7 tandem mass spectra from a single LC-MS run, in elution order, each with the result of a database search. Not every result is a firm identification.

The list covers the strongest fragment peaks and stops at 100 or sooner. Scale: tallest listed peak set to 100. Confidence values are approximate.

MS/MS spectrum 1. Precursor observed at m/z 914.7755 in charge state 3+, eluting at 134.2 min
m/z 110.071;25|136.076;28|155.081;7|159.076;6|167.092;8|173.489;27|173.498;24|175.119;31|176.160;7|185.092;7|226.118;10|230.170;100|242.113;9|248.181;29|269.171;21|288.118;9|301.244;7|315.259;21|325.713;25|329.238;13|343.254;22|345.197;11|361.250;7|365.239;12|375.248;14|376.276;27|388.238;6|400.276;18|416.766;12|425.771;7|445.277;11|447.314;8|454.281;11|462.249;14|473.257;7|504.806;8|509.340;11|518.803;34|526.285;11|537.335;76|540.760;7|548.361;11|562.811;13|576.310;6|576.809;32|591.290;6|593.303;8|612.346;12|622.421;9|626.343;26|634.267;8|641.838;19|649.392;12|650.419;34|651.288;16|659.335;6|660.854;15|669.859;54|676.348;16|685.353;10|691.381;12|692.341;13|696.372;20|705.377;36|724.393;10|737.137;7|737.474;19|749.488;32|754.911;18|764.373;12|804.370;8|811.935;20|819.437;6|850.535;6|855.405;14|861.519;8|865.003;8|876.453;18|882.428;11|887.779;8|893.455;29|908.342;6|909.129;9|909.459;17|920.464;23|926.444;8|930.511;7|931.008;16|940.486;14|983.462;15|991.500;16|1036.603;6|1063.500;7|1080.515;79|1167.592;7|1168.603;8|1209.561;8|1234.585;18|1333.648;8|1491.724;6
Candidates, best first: {"(tmt)-VAHIVTGEMDSYEPGAYTEGVMR isolated at M+1": "secure, 99%"}
PTMs: a TMT 6/10/11-plex tag on the N-terminus
Cleavages seen: 19 of 22
Peak assignments: 175.119 is y1 +R, 462.249 is y4 +GVM, 591.290 is y5 +E, 692.341 is y6 +T, 855.405 is y7 +Y, 926.444 is y8 +A, 983.462 is y9 +G, 1080.515 is y10 +P, 540.760 is y10++, 1209.561 is y11 +E, 329.238 is b1 +(tmt)-V, 400.276 is b2 +A, 537.335 is b3 +H, 269.171 is b3++, 650.419 is b4 +I, 325.713 is b4++, 749.488 is b5 +V, 375.248 is b5++, 850.535 is b6 +T, 425.771 is b6++, 454.281 is b7++ +G, 1036.603 is b8 +E, 518.803 is b8++, 641.838 is b10++ +MD, 685.353 is b11++ +S, 416.766 is b6-H2O++, 445.277 is b7-H2O++, 676.348 is b11-H2O++, 301.244 is a1, 509.340 is a3, 622.421 is a4, 226.118 is PGA internal, 288.118 is TGE internal, 110.071 is immonium H, 136.076 is immonium Y, 230.170 is cleaved tag

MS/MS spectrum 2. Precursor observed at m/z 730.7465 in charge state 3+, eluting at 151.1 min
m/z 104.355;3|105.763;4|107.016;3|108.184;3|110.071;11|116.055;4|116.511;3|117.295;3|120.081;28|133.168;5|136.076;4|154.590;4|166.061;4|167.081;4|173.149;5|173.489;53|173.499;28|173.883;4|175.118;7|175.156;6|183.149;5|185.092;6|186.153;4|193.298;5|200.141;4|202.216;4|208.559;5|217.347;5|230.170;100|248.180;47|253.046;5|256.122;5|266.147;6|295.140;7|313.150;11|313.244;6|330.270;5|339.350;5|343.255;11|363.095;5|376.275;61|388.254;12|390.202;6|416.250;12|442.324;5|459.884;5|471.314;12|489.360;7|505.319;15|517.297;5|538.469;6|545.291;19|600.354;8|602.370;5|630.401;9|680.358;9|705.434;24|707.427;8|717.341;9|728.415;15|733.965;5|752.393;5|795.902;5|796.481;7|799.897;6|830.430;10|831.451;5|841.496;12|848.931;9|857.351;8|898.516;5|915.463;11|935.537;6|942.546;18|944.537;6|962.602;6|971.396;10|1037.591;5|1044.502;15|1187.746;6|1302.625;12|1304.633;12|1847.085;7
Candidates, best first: {"(tmt)-IQEQLTPSQMVSLEK(tmt) isolated at M+1": "secure, 99%"}
PTMs: a TMT 6/10/11-plex tag on the N-terminus and a TMT 6/10/11-plex tag on K15
Cleavages seen: 10 of 14
Peak assignments: 376.275 is y1 +K(tmt), 505.319 is y2 +E, 705.434 is y4 +SL, 935.537 is y6 +MV, 343.255 is b1 +(tmt)-I, 471.314 is b2 +Q, 600.354 is b3 +E, 728.415 is b4 +Q, 841.496 is b5 +L, 942.546 is b6 +T, 295.140 is PSQ-H2O internal, 313.150 is PSQ internal, 230.170 is cleaved tag

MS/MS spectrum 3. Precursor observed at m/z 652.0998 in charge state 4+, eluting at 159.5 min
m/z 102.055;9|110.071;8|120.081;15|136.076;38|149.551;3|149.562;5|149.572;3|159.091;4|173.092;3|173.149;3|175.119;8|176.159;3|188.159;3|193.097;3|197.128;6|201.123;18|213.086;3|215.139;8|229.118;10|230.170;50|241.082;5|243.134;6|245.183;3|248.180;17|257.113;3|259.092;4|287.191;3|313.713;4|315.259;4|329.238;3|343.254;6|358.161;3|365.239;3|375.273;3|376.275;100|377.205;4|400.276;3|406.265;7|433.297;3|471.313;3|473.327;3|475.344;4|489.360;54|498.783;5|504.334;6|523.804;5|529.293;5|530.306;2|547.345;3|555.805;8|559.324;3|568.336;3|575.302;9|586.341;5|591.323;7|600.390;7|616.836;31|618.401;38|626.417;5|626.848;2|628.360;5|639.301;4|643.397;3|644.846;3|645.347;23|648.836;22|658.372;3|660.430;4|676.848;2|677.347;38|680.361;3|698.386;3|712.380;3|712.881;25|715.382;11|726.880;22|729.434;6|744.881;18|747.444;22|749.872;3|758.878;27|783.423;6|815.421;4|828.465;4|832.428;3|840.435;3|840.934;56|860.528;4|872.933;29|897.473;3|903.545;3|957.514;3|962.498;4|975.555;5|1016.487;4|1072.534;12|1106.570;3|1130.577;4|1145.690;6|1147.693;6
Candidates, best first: {"(tmt)-M(ox)FDK(tmt)NADGYIDLEELK(tmt) isolated at M+1": "secure, 99%"}
PTMs: a TMT 6/10/11-plex tag on the N-terminus, oxidation on M1, a TMT 6/10/11-plex tag on K4 and a TMT 6/10/11-plex tag on K16
Cleavages seen: 14 of 15
Peak assignments: 376.275 is y1 +K(tmt), 489.360 is y2 +L, 245.183 is y2++, 618.401 is y3 +E, 747.444 is y4 +E, 860.528 is y5 +L, 975.555 is y6 +D, 712.380 is y10++, 377.205 is b1 +(tmt)-M(ox), 639.301 is b3 +FD, 498.783 is b4++ +K(tmt), 555.805 is b5++ +N, 591.323 is b6++ +A, 648.836 is b7++ +D, 677.347 is b8++ +G, 758.878 is b9++ +Y, 815.421 is b10++ +I, 872.933 is b11++ +D, 600.390 is y3-H2O, 729.434 is y4-H2O, 575.302 is b3-CH4SO, 749.872 is b9-H2O++, 201.123 is ID-CO internal, 215.139 is LE-CO internal, 229.118 is ID internal, 241.082 is EE-H2O internal, 243.134 is LE internal, 259.092 is EE internal, 358.161 is DLE internal, 658.372 is DK(tmt)NA internal, 102.055 is immonium E, 120.081 is immonium F, 136.076 is immonium Y, 230.170 is cleaved tag, 712.881 is y10++ 13C

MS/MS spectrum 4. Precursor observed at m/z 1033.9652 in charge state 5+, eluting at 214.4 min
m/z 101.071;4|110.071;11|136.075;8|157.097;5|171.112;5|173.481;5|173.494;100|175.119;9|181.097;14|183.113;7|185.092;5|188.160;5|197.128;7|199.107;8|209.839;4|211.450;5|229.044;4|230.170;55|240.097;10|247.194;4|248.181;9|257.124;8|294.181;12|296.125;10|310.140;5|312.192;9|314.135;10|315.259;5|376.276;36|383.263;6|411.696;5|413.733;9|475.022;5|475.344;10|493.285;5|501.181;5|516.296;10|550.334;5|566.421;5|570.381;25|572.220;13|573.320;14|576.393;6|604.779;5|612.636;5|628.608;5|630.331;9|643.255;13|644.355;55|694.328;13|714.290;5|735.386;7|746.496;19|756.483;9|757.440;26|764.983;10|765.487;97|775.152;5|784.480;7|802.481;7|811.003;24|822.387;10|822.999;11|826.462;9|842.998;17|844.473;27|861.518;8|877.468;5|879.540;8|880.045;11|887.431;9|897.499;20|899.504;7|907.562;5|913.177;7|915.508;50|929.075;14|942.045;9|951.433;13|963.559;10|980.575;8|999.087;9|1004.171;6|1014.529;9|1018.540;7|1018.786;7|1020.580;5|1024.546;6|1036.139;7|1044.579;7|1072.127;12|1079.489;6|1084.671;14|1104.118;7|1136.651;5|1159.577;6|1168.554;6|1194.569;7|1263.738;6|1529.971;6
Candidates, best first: {"(tmt)-NTAGAISAPSESTETIIC(cam)K(tmt)DEYEAPTIVLDPTIK(tmt)DGLTVK(tmt) isolated at M+1": "probable, 90%"}
PTMs: a TMT 6/10/11-plex tag on the N-terminus, carbamidomethylation on C18, a TMT 6/10/11-plex tag on K19, a TMT 6/10/11-plex tag on K34 and a TMT 6/10/11-plex tag on K40
Cleavages seen: 17 of 39
Peak assignments: 376.276 is y1 +K(tmt), 475.344 is y2 +V, 576.393 is y3 +T, 746.496 is y5 +GL, 861.518 is y6 +D, 1529.971 is y10, 765.487 is y10++, 822.999 is y11++ +D, 879.540 is y12++ +L, 929.075 is y13++ +V, 1036.139 is y15++ +TI, 1084.671 is y16++ +P, 516.296 is b3 +(tmt)-NTA, 573.320 is b4 +G, 644.355 is b5 +A, 757.440 is b6 +I, 844.473 is b7 +S, 915.508 is b8 +A, 756.483 is y10-H2O++, 826.462 is b7-H2O, 897.499 is b8-H2O, 294.181 is PTI-H2O internal, 296.125 is PSE-H2O internal, 312.192 is PTI internal, 314.135 is PSE internal, 784.480 is PTIK(tmt)D internal, 136.075 is immonium Y, 230.170 is cleaved tag, 880.045 is y12++ 13C

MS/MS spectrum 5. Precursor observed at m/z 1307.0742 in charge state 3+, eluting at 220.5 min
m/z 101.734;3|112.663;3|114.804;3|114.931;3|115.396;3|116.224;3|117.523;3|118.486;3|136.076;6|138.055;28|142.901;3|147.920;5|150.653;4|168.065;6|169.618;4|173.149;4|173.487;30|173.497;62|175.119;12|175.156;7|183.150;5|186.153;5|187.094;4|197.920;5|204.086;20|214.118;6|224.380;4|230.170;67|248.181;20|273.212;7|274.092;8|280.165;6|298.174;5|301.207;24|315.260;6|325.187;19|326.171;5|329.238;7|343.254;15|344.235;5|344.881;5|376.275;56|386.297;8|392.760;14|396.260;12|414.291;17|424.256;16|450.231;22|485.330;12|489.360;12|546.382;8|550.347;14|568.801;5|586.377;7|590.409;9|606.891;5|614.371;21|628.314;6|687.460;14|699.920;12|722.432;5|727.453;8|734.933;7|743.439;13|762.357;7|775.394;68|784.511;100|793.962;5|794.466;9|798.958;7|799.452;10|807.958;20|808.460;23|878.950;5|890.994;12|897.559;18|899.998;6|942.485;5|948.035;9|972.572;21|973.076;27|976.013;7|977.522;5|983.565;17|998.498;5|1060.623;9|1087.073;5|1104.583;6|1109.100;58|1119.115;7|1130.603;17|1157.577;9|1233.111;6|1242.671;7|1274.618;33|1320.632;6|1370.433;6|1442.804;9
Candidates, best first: {"(tmt)-VK(tmt)AVNEIGESEPSLPLNVVIQDDEVPPTIK(tmt) isolated at M+2": "favoured, 80%", "(tmt)-VK(tmt)AVNEIGESEPSLPLN(deam)VVIQDDEVPPTIK(tmt) isolated at M+1": "outside chance, 10%"}
Peak assignments for the leading candidate: 376.275 is y1 +K(tmt), 489.360 is y2 +I, 590.409 is y3 +T, 687.460 is y4 +P, 344.235 is y4++, 784.511 is y5 +P, 392.760 is y5++, 1242.671 is y9, 329.238 is b1 +(tmt)-V, 550.347 is b6++, 606.891 is b7++ +I, 699.920 is b9++ +GE, 743.439 is b10++ +S, 807.958 is b11++ +E, 899.998 is b13++ +PS, 798.958 is b11-H2O++, 799.452 is b11-NH3++, 890.994 is b13-H2O++, 948.035 is b14-NH3++, 280.165 is PSL-H2O internal, 298.174 is PSL internal, 325.187 is PLN internal, 326.171 is EVP internal, 424.256 is PLNV internal, 230.170 is cleaved tag, 808.460 is b11++ 13C

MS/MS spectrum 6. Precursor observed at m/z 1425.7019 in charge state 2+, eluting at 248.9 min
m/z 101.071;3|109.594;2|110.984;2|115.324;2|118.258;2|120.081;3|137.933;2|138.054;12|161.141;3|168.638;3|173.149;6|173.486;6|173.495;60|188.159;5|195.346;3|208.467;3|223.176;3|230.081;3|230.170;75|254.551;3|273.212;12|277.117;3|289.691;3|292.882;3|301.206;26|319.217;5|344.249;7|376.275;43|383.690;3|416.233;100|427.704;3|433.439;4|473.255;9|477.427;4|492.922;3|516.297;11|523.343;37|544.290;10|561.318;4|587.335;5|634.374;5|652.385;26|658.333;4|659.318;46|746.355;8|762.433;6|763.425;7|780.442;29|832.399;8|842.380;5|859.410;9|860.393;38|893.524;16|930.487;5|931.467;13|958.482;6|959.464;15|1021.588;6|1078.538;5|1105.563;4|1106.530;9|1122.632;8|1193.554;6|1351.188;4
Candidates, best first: {"(tmt)-ADGAN(deam)SNVFSMFEQTQIQEFK(tmt)": "probable, 95%"}
PTMs: a TMT 6/10/11-plex tag on the N-terminus, deamidation on N5 and a TMT 6/10/11-plex tag on K21
Cleavages seen: 17 of 20
Peak assignments: 376.275 is y1 +K(tmt), 523.343 is y2 +F, 652.385 is y3 +E, 780.442 is y4 +Q, 893.524 is y5 +I, 1021.588 is y6 +Q, 1122.632 is y7 +T, 301.206 is b1 +(tmt)-A, 416.233 is b2 +D, 473.255 is b3 +G, 544.290 is b4 +A, 659.318 is b5 +N(deam), 746.355 is b6 +S, 860.393 is b7 +N, 959.464 is b8 +V, 1106.530 is b9 +F, 1193.554 is b10 +S, 634.374 is y3-H2O, 762.433 is y4-H2O, 842.380 is b7-H2O, 273.212 is a1, 516.297 is a4, 832.399 is a7, 931.467 is a8, 1078.538 is a9, 277.117 is FE internal, 101.071 is immonium Q, 120.081 is immonium F, 230.170 is cleaved tag

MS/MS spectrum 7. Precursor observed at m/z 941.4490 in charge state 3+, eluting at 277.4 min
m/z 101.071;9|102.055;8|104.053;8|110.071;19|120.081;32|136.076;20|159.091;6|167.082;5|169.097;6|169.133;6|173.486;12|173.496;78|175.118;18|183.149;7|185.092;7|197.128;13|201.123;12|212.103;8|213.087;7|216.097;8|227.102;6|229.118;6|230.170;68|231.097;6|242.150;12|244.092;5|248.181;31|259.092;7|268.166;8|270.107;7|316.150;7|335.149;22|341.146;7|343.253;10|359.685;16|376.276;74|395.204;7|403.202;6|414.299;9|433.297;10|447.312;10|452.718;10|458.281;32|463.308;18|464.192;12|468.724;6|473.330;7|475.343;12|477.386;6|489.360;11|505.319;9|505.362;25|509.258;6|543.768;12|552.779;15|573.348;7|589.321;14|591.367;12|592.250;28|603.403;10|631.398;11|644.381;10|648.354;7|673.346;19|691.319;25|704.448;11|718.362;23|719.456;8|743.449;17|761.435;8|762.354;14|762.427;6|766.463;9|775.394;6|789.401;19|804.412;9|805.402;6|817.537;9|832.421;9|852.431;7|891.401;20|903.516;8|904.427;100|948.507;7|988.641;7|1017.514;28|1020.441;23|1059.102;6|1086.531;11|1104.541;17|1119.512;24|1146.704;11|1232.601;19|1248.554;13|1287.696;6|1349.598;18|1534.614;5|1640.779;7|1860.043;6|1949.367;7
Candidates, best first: {"(tmt)-K(succ)MEADLSQLQTEVEEAVQEC(cam)R": "probable, 90%"}
PTMs: a TMT 6/10/11-plex tag on the N-terminus, succinylation on K1 and carbamidomethylation on C20
Cleavages seen: 20 of 20
Peak assignments: 175.118 is y1 +R, 335.149 is y2 +C(cam), 464.192 is y3 +E, 592.250 is y4 +Q, 691.319 is y5 +V, 762.354 is y6 +A, 891.401 is y7 +E, 1020.441 is y8 +E, 1119.512 is y9 +V, 1248.554 is y10 +E, 1349.598 is y11 +T, 458.281 is b1 +(tmt)-K(succ), 589.321 is b2 +M, 718.362 is b3 +E, 359.685 is b3++, 789.401 is b4 +A, 395.204 is b4++, 904.427 is b5 +D, 452.718 is b5++, 1017.514 is b6 +L, 509.258 is b6++, 1104.541 is b7 +S, 552.779 is b7++, 1232.601 is b8 +Q, 673.346 is b9++ +L, 1086.531 is b7-H2O, 543.768 is b7-H2O++, 316.150 is DLS internal, 101.071 is immonium Q, 102.055 is immonium E, 104.053 is immonium M, 230.170 is cleaved tag

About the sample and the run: The analysed material came from Sus scrofa domesticus. The study asks how low cumulative doses of doxorubicin affect the myocardium of pigs with pre-existing left ventricular pressure overload from aortic banding. Sixteen pigs were split into control, doxorubicin, banding and banding plus doxorubicin groups, and the heart tissue was analysed by TMT10plex quantitative proteomics, with groups mixed within each multiplex run. Myocardial proteins were digested with trypsin on 30K filters and labelled with TMT10plex. Peptides were separated on a 50 cm C18 nano-column with a 300 min gradient and analysed on an Orbitrap Fusion by DDA with HCD fragmentation. Proteolysis: trypsin. MS/MS on Orbitrap Fusion, fragmentation by HCD.